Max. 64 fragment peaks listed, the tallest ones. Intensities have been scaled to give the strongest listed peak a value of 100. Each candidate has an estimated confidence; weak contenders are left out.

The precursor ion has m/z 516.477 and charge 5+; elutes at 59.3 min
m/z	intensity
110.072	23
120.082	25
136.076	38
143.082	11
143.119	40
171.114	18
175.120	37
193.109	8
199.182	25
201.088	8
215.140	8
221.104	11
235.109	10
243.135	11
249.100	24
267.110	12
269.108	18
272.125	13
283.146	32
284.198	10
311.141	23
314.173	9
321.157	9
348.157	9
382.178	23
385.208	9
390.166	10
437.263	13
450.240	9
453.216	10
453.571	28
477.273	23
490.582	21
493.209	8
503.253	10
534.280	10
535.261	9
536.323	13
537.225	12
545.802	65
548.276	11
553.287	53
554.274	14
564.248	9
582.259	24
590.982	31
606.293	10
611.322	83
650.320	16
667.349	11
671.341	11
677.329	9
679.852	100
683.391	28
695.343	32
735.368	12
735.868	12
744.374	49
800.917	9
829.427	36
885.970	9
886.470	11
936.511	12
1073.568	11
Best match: FYAAEIILGLEHMHNRFVVYR (99%)
Modified residues: none
Monoisotopic mass: 2577.3315 Da
Bonds covered: 16 of 20
From protein: Beta-adrenergic receptor kinase 1 (GRK2, P25098)
Location: 296-316
Organism: Homo sapiens
Order taken from the database: F1-Y2, N15-R16, V18-Y20
Peak identities:
  175.120 y1 +R
  536.323 y4 +VVY
  683.391 y5 +F
  477.273 y7++ +NR
  545.802 y8++ +H
  611.322 y9++ +M
  679.852 y10++ +H
  453.571 y10+++
  744.374 y11++ +E
  800.917 y12++ +L
  534.280 y12+++
  829.427 y13++ +G
  553.287 y13+++
  885.970 y14++ +L
  590.982 y14+++
  311.141 b2 +FY
  382.178 b3 +A
  453.216 b4 +A
  582.259 b5 +E
  695.343 b6 +I
  321.157 y2-NH3
  936.511 y7-NH3
  1073.568 y8-NH3
  671.341 y10-NH3++
  735.368 y11-H2O++
  564.248 b5-H2O
  677.329 b6-H2O
  283.146 a2
  667.349 a6
  143.082 internal AA
  143.119 internal LG-CO
  171.114 internal LG
  201.088 internal AE
  215.140 internal EI-CO
  235.109 internal YA
  243.135 internal EI
  249.100 internal EH-H2O
  267.110 internal EH
  269.108 internal HM
  272.125 internal AAE
  284.198 internal ILG
  314.173 internal AEI
  385.208 internal AAEI
  110.072 immonium H
  120.082 immonium F
  136.076 immonium Y
  735.868 y11-H2O++ iso1
  886.470 y14++ iso1

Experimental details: The biological material was derived from Homo sapiens. Protein digestion was performed with trypsin. How were the ions fragmented? By HCD.